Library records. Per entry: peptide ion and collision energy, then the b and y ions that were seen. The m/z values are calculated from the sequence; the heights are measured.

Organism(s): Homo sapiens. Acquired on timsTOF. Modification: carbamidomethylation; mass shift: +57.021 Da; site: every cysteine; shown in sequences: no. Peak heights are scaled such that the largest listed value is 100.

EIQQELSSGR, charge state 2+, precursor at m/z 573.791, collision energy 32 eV
232.140=29 "y2", 319.172=49 "y3", 371.193=22 "b3", 406.204=56 "y4", 499.251=7 "b4", 519.289=79 "y5", 628.294=20 "b5", 648.331=64 "y6", 741.378=19 "b6", 776.390=100 "y7"
904.448=17 "y8", 972.463=14 "b9"

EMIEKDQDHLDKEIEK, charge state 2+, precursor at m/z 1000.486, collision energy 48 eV
389.239=57 "y3", 518.282=60 "y4", 646.377=57 "y5", 746.339=100 "b6", 761.404=52 "y6", 874.398=67 "b7", 874.488=27 "y7", 989.424=63 "b8", 1011.547=51 "y8", 1369.659=29 "y11"

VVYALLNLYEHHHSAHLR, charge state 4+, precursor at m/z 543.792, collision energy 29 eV
199.144=73 "b2", 425.262=49 "y3", 429.228=100 "y7^2", 433.245=28 "b4", 496.299=7 "y4", 497.758=53 "y8^2", 583.331=16 "y5", 643.810=73 "y10^2", 700.353=44 "y11^2", 720.390=74 "y6"
757.374=44 "y12^2", 773.456=56 "b7", 813.916=67 "y13^2", 857.449=76 "y7", 870.458=85 "y14^2", 905.977=78 "y15^2", 1123.550=41 "y9"

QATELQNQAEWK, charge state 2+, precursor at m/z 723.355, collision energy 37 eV
301.151=74 "b3", 333.192=73 "y2", 462.235=31 "y3", 533.272=60 "y4", 543.277=67 "b5", 661.330=100 "y5", 775.373=50 "y6", 903.432=33 "y7", 984.474=36 "b9", 1016.516=51 "y8"

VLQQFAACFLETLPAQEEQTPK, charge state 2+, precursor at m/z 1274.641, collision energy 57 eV
244.166=35 "y2", 469.277=100 "b4", 473.272=69 "y4", 602.314=26 "y5", 616.345=73 "b5", 687.382=79 "b6", 731.357=21 "y6", 758.420=100 "b7", 859.416=39 "y7", 918.450=94 "b8"
1027.505=91 "y9", 1065.519=49 "b9", 1140.589=69 "y10", 1178.603=31 "b10", 1241.637=22 "y11", 1307.645=47 "b11", 1483.764=50 "y13", 1521.777=9 "b13"

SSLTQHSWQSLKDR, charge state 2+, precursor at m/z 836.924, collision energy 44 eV
389.203=53 "b4", 418.241=63 "y3", 517.262=76 "b5", 654.321=51 "b6", 746.416=100 "y6", 1019.527=86 "y8", 1055.490=85 "b9"

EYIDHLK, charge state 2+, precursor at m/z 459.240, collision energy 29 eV
260.197=27 "y2", 293.113=31 "b2", 397.256=54 "y3", 512.283=100 "y4", 625.367=20 "y5", 658.283=27 "b5", 788.430=14 "y6"

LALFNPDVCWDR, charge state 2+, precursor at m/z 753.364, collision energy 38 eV
185.128=10 "b2", 290.146=10 "y2", 298.213=24 "b3", 445.281=10 "b4", 476.225=24 "y3", 559.324=14 "b5", 636.256=29 "y4", 656.377=8 "b6", 735.324=36 "y5", 771.404=7 "b7"
850.351=14 "y6", 870.472=5 "b8", 947.404=100 "y7", 1030.503=5 "b9", 1061.447=37 "y8", 1208.515=27 "y9", 1321.599=18 "y10", 1392.636=7 "y11"

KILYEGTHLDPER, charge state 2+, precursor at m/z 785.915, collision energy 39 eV
355.270=41 "b3", 401.214=56 "y3", 516.241=62 "y4", 518.334=44 "b4", 647.376=49 "b5", 766.384=61 "y6", 805.445=79 "b7", 867.432=37 "y7", 924.453=46 "y8", 1053.496=46 "y9"
1055.588=61 "b9", 1170.615=36 "b10", 1216.559=48 "y10", 1329.643=100 "y11"

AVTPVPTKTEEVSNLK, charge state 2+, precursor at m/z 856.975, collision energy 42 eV
272.160=65 "b3", 461.272=46 "y4", 468.282=38 "b5", 560.340=100 "y5", 1148.616=8 "y10", 1245.668=59 "y11"

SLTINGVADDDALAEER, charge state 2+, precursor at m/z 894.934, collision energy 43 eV
302.171=84 "b3", 304.162=80 "y2", 415.255=88 "b4", 504.241=71 "y4", 586.320=23 "b6", 617.325=48 "y5", 688.362=42 "y6", 918.416=94 "y8", 1033.443=45 "y9", 1104.480=100 "y10"
1203.549=65 "y11", 1260.570=22 "y12"

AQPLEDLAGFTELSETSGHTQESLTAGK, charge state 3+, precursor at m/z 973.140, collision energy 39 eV
275.171=100 "y3", 297.156=60 "b3", 376.219=43 "y4", 410.240=8 "b4", 489.303=65 "y5", 539.282=71 "b5", 576.335=47 "y6", 658.826=71 "y13^2", 767.393=87 "b7", 823.405=51 "y16^2"
838.430=58 "b8", 887.926=56 "y17^2", 895.452=66 "b9", 934.484=48 "y9", 938.450=29 "y18^2", 992.468=62 "b19^2", 1011.984=68 "y19^2", 1040.495=31 "y20^2", 1042.520=22 "b10", 1076.014=79 "y21^2"
1128.564=81 "y11", 1132.556=39 "y22^2", 1190.069=58 "y23^2", 1215.059=67 "b23^2", 1254.590=74 "y24^2", 1311.132=22 "y25^2", 1359.659=23 "y26^2", 1445.687=46 "y14"

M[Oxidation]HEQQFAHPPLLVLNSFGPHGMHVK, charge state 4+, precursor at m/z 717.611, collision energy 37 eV
383.240=17 "y3", 431.721=100 "y8^2", 505.255=39 "y9^2", 513.217=37 "b8^2", 514.281=22 "y4", 571.302=33 "y5", 670.261=27 "b5", 708.361=4 "y6", 723.353=31 "b12^2", 768.411=46 "y14^2"
772.888=26 "b13^2", 805.414=19 "y7", 817.330=11 "b6", 829.430=23 "b14^2", 862.435=32 "y8", 873.480=21 "y16^2", 888.367=16 "b7", 922.006=31 "y17^2", 929.967=40 "b16^2", 990.535=5 "y18^2"
1009.504=11 "y9", 1025.426=13 "b8", 1177.579=10 "b21^2"

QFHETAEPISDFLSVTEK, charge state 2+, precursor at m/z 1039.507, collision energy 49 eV
377.203=86 "y3", 413.193=23 "b3", 542.236=68 "b4", 563.304=100 "y5", 643.283=32 "b5", 714.321=64 "b6", 823.456=78 "y7", 843.363=48 "b7", 1053.500=82 "b9", 1235.652=36 "y11"